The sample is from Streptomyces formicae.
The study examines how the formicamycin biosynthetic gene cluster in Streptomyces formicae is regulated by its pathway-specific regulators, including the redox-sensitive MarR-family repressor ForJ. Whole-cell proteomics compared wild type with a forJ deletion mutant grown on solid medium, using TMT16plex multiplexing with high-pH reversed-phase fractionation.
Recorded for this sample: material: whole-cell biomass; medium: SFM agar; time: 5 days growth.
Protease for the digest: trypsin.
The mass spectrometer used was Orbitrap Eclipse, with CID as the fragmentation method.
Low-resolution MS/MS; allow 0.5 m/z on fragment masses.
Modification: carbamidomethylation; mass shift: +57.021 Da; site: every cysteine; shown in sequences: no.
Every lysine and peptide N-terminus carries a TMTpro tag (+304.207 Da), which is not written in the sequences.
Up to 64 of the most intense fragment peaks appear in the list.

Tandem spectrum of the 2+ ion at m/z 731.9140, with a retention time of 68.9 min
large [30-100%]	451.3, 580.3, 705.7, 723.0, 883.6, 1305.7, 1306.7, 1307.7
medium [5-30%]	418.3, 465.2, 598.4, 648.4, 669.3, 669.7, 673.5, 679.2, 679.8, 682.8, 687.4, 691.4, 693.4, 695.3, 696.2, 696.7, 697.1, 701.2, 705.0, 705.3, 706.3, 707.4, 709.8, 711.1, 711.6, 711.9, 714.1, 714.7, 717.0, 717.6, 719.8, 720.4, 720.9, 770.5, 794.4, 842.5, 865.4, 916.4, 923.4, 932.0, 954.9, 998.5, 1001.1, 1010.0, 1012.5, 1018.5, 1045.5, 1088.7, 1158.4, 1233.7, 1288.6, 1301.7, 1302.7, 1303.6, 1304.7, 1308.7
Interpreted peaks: y1+ 451.3; y2+ 598.4; y3+ 669.3; y4+ 770.5; y5+ 883.6; y6+ 998.5; b1+ 465.2; b2+ 580.3; b3+ 693.4; b4+ 794.4; b5+ 865.4; b6+ 1012.5; precursor-H2O++ 723.0
Match: CDLTAFK
Chance of being right: 0.99
Modified residues: only the fixed ones
Monoisotopic mass: 1461.8147 Da
Precursor error: -0.8 ppm
Matched intensity: 31%
Observed mass: 1461.813 Da